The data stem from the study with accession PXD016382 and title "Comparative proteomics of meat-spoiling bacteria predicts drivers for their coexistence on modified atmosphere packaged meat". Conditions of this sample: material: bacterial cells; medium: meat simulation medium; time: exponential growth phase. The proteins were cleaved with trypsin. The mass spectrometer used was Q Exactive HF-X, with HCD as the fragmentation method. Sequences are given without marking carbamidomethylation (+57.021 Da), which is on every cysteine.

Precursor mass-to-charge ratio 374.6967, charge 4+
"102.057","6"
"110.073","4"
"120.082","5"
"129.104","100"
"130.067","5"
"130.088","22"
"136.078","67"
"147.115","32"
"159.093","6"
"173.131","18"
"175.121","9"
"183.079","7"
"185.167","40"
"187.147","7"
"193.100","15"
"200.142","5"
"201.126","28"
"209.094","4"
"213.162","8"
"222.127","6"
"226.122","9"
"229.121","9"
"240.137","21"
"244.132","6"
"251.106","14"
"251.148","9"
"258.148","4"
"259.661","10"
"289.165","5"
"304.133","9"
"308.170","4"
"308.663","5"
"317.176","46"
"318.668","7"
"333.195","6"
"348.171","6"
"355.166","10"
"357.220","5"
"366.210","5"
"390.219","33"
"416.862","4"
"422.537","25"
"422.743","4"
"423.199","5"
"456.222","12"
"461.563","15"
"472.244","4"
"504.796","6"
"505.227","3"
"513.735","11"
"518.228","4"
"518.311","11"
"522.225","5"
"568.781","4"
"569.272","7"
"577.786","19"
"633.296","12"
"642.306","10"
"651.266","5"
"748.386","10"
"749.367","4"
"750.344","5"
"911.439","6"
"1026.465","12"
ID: LVEKDYDDKGWK
Conf.: 99%
Competing matches: none in contention
Modified residues: none
Monoisotopic mass: 1494.7355 Da
Share of listed intensity explained: 74%
Backbone bonds with an ion: 10 of 11
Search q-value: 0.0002
Fragment matches:
102.057 Imm-E
129.104 y1-H2O
130.088 y1-NH3
136.078 Imm-Y
147.115 y1
159.093 Imm-W
185.167 a2
201.126 int(VE-CO)
213.162 b2
229.121 int(VE)
240.137 int(EK-H2O)
244.132 int(KD)
251.148 y4-NH3++
258.148 int(EK)
259.661 y4++
308.170 y5-H2O++
308.663 y5-NH3++
317.176 y5++
333.195 y2
357.220 int(VEK)
390.219 y3
456.222 y7++
461.563 y11+++
472.244 int(VEKD)
505.227 y8-NH3++
513.735 y8++
518.311 y4
522.225 int(KDYD)
568.781 y9-H2O++
569.272 y9-NH3++
577.786 y9++
633.296 y10-H2O++
642.306 y10++
748.386 parent++
911.439 y7
1026.465 y8